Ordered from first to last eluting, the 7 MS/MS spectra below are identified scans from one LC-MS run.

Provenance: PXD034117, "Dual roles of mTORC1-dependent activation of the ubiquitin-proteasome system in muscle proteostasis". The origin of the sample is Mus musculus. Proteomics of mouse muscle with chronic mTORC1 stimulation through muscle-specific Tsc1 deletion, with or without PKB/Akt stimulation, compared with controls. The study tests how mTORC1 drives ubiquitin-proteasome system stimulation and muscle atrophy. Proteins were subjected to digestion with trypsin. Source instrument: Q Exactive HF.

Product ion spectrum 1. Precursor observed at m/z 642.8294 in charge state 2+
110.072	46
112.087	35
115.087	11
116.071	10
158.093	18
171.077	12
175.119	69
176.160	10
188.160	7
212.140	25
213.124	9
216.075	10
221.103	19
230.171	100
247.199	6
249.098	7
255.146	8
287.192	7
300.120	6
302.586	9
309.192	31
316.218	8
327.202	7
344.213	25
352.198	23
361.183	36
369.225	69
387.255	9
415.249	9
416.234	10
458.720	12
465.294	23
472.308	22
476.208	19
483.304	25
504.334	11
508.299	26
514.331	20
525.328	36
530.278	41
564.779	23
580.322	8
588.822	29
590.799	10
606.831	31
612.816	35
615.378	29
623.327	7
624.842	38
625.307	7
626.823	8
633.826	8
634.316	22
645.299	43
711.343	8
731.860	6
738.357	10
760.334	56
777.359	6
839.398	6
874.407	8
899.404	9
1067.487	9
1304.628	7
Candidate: [+229.1629]-NADDDRPPR [0.99]
PTMs: a TMT 6/10/11-plex tag on the N-terminus
Precursor error: +1.7 ppm
Bonds covered: 7 of 8
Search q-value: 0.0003
Fragment assignments: 112.087: imm R-NH3 | 158.093: y1-NH3 | 175.119: y1 | 230.171: cleaved tag | 255.146: y2-NH3 | 316.218: a1 | 344.213: b1 | 352.198: y3-NH3 | 369.225: y3 | 387.255: a2 | 415.249: b2 | 458.720: b6²⁺ | 508.299: y4-NH3 | 525.328: y4 | 530.278: b3 | 623.327: y5-NH3 | 633.826: prec-H2O²⁺ | 634.316: prec-NH3²⁺ | 645.299: b4 | 738.357: y6-NH3 | 760.334: b5 | 899.404: b6-NH3

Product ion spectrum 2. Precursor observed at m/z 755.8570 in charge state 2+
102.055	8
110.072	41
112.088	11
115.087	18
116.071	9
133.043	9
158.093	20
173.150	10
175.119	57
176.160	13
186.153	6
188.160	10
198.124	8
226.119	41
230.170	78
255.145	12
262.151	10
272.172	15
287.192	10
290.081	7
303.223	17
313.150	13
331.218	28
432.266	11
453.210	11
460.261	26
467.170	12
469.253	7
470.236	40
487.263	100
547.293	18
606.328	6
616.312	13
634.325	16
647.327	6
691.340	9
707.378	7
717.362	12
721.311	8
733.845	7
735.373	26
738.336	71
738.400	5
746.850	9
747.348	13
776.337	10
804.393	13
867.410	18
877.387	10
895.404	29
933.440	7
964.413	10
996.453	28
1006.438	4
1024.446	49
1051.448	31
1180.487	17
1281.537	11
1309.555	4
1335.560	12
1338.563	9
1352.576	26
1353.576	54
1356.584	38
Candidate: [+229.1629]-TESSTC[+57.0215]EPQSR [0.99]
PTMs: a TMT 6/10/11-plex tag on the N-terminus and carbamidomethylation on C6
Precursor error: +4.1 ppm
Bonds covered: 9 of 10
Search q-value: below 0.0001
Fragment assignments: 102.055: imm E | 112.088: imm R-NH3 | 133.043: imm C(cam) | 158.093: y1-NH3 | 175.119: y1 | 198.124: PQ-CO internal | 226.119: PQ internal | 230.170: cleaved tag | 262.151: y2 | 290.081: C[+57.0215]E internal | 303.223: a1 | 313.150: PQS internal | 331.218: b1 | 432.266: a2 | 460.261: b2 | 469.253: y4-H2O | 470.236: y4-NH3 | 487.263: y4 | 547.293: b3 | 606.328: a4 | 616.312: y5 | 634.325: b4 | 707.378: a5 | 717.362: b5-H2O | 735.373: b5 | 746.850: prec-H2O²⁺ | 747.348: prec-NH3²⁺ | 776.337: y6 | 867.410: a6 | 877.387: y7 | 895.404: b6 | 964.413: y8 | 996.453: a7 | 1006.438: b7-H2O | 1024.446: b7 | 1051.448: y9 | 1180.487: y10

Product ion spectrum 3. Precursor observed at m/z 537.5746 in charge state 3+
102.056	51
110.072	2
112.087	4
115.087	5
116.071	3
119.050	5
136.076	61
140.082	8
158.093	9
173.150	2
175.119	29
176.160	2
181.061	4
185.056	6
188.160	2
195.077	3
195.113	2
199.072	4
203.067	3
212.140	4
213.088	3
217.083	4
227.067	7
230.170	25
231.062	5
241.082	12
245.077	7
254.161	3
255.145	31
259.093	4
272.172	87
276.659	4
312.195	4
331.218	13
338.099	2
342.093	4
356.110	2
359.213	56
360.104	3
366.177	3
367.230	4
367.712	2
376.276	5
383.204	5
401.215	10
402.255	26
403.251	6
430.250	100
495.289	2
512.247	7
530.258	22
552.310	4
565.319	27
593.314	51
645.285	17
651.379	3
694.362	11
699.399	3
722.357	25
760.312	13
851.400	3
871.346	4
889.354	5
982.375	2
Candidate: [+229.1629]-EAYEEDDEEPR [0.99]
PTMs: a TMT 6/10/11-plex tag on the N-terminus
Precursor error: +4.5 ppm
Bonds covered: 10 of 10
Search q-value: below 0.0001
Fragment assignments: 102.056: imm E | 112.087: imm R-NH3 | 136.076: imm Y | 158.093: y1-NH3 | 175.119: y1 | 203.067: DD-CO internal | 217.083: ED-CO internal | 227.067: ED-H2O internal | 230.170: cleaved tag | 231.062: DD internal | 241.082: EE-H2O internal | 245.077: ED internal | 254.161: y2-H2O | 255.145: y2-NH3 | 259.093: EE internal | 272.172: y2 | 331.218: a1 | 342.093: EDD-H2O internal | 359.213: b1 | 360.104: EDD internal | 383.204: y3-H2O | 401.215: y3 | 402.255: a2 | 430.250: b2 | 512.247: y4-H2O | 530.258: y4 | 565.319: a3 | 593.314: b3 | 645.285: y5 | 694.362: a4 | 722.357: b4 | 760.312: y6 | 851.400: b5 | 871.346: y7-H2O | 889.354: y7

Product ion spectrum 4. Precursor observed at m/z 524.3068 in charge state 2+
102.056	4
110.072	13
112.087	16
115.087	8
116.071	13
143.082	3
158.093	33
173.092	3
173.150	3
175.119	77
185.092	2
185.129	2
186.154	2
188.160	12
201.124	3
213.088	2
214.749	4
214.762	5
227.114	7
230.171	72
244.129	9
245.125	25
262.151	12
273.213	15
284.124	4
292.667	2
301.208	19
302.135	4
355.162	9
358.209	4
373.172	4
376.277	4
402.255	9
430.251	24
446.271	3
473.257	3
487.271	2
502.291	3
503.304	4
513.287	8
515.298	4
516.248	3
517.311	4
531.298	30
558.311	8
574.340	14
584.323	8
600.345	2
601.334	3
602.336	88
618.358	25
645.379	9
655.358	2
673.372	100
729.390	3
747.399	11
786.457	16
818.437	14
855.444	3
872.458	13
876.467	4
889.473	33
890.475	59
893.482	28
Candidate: [+229.1629]-AETAALSR [0.99]
PTMs: a TMT 6/10/11-plex tag on the N-terminus
Precursor error: +6.4 ppm
Bonds covered: 7 of 7
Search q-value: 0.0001
Fragment assignments: 102.056: imm E | 112.087: imm R-NH3 | 115.087: AA-CO internal | 143.082: AA internal | 158.093: y1-NH3 | 173.092: TA internal | 175.119: y1 | 185.129: AL internal | 201.124: LS internal | 230.171: cleaved tag | 244.129: TAA internal | 245.125: y2-NH3 | 262.151: y2 | 273.213: a1 | 284.124: ETA-H2O internal | 301.208: b1 | 302.135: ETA internal | 358.209: y3-NH3 | 373.172: ETAA internal | 402.255: a2 | 430.251: b2 | 446.271: y4 | 503.304: a3 | 513.287: b3-H2O | 515.298: prec-H2O²⁺ | 517.311: y5 | 531.298: b3 | 574.340: a4 | 584.323: b4-H2O | 600.345: y6-H2O | 601.334: y6-NH3 | 602.336: b4 | 618.358: y6 | 645.379: a5 | 655.358: b5-H2O | 673.372: b5 | 729.390: y7-H2O | 747.399: y7 | 786.457: b6

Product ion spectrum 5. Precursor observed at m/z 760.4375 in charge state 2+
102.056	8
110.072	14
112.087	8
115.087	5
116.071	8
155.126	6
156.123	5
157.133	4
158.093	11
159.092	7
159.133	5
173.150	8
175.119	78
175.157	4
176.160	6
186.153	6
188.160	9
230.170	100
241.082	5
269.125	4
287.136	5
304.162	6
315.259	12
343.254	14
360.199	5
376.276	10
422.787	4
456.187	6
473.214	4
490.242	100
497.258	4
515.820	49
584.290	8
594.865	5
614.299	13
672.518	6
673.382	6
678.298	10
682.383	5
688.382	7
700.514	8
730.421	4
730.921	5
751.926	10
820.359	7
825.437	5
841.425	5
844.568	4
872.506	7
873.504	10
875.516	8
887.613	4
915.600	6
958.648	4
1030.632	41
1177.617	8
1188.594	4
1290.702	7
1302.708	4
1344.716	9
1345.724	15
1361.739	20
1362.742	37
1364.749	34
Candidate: [+229.1629]-LK[+229.1629]GSADWER [0.99]
PTMs: a TMT 6/10/11-plex tag on the N-terminus and a TMT 6/10/11-plex tag on K2
Precursor error: +2.9 ppm
Bonds covered: 7 of 8
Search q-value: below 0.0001
Fragment assignments: 102.056: imm E | 112.087: imm R-NH3 | 158.093: y1-NH3 | 159.092: imm W | 175.119: y1 | 230.170: cleaved tag | 287.136: y2-NH3 | 304.162: y2 | 315.259: a1 | 343.254: b1 | 422.787: b4²⁺ | 473.214: y3-NH3 | 490.242: y3 | 515.820: b6²⁺ | 672.518: a2 | 673.382: b8²⁺ | 700.514: b2 | 751.926: prec-NH3²⁺ | 820.359: y7 | 844.568: b4 | 887.613: a5 | 915.600: b5 | 1030.632: b6 | 1177.617: y8

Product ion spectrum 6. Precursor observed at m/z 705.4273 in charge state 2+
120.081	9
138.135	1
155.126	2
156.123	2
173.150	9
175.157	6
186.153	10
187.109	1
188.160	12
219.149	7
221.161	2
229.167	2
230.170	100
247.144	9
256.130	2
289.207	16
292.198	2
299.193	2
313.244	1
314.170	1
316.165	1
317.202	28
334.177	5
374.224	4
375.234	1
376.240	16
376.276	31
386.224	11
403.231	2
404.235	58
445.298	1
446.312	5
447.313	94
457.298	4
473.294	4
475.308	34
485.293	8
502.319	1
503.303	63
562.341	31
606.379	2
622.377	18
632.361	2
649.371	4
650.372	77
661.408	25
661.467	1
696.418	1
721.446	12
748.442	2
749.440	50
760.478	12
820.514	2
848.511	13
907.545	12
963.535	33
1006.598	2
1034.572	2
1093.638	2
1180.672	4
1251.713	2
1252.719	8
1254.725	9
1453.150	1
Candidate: [+229.1629]-SSVFVVDAK[+229.1629] [0.99]
PTMs: a TMT 6/10/11-plex tag on the N-terminus and a TMT 6/10/11-plex tag on K9
Precursor error: +4.9 ppm
Bonds covered: 8 of 8
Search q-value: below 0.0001
Fragment assignments: 120.081: imm F | 187.109: SV internal | 219.149: VF-CO internal | 230.170: cleaved tag | 247.144: VF internal | 289.207: a1 | 314.170: VVD internal | 316.165: SVF-H2O internal | 317.202: b1 | 334.177: SVF internal | 376.240: a2 | 376.276: y1 | 386.224: b2-H2O | 404.235: b2 | 447.313: y2 | 475.308: a3 | 485.293: b3-H2O | 503.303: b3 | 562.341: y3 | 622.377: a4 | 632.361: b4-H2O | 650.372: b4 | 661.408: y4 | 696.418: prec-H2O²⁺ | 721.446: a5 | 749.440: b5 | 760.478: y5 | 820.514: a6 | 848.511: b6 | 907.545: y6 | 963.535: b7 | 1034.572: b8 | 1093.638: y8

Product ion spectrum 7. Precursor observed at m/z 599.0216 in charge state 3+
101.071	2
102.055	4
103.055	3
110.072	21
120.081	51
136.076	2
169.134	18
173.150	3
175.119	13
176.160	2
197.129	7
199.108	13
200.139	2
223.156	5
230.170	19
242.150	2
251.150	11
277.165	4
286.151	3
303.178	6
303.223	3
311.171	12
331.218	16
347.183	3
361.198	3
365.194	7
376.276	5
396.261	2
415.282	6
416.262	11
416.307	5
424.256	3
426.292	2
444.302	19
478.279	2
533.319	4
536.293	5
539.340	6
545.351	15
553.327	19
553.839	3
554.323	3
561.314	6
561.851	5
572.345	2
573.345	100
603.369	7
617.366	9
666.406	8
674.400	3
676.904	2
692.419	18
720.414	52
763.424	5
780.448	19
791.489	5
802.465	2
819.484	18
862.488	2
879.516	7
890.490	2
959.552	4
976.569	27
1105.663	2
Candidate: [+229.1629]-TLEFVPVNLHLQR [0.99]
PTMs: a TMT 6/10/11-plex tag on the N-terminus
Precursor error: +4.2 ppm
Bonds covered: 12 of 12
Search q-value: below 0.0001
Fragment assignments: 101.071: imm Q | 102.055: imm E | 110.072: imm H | 120.081: imm F | 169.134: VP-CO internal | 175.119: y1 | 197.129: VP internal | 223.156: LH-CO internal | 230.170: cleaved tag | 242.150: LQ internal | 251.150: LH internal | 277.165: y4²⁺ | 286.151: y2-NH3 | 303.178: y2 | 303.223: a1 | 311.171: PVN internal | 331.218: b1 | 365.194: NLH internal | 416.262: y3 | 416.307: a2 | 424.256: PVNL internal | 426.292: b2-H2O | 444.302: b2 | 478.279: NLHL internal | 536.293: y4-NH3 | 545.351: a3 | 561.314: PVNLH internal | 573.345: b3 | 666.406: y5 | 674.400: PVNLHL internal | 692.419: a4 | 720.414: b4 | 763.424: y6-NH3 | 780.448: y6 | 791.489: a5 | 819.484: b5 | 862.488: y7-NH3 | 879.516: y7 | 959.552: y8-NH3 | 976.569: y8